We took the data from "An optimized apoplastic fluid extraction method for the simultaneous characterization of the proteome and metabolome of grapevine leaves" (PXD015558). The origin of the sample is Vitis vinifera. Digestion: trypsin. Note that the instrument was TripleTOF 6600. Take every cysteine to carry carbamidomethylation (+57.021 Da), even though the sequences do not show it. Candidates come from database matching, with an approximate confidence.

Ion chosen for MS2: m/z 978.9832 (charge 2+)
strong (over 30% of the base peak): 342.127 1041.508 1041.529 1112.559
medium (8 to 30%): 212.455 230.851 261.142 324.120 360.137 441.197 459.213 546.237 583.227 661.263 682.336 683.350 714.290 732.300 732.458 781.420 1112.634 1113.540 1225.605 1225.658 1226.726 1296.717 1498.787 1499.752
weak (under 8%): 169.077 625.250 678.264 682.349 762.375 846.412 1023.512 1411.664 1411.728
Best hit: [+42.0106]-STEVSDALAPYVVSFSSR
ID confidence: fairly confident, 85%
Precursor error: +2.2 ppm
Cleavages seen: 9 of 17
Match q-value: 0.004
Stretches of unproven order: S1-E3, P10-Y11, V13-R18
Explained peaks: 682.349 y6; 781.420 y7; 1041.529 y9; 1112.559 y10; 1225.658 y11; 1296.717 y12; 1411.728 y13; 1498.787 y14; 360.137 b3; 459.213 b4; 546.237 b5; 661.263 b6; 732.300 b7; 1023.512 y9-18; 342.127 b3-18; 441.197 b4-18; 714.290 b7-18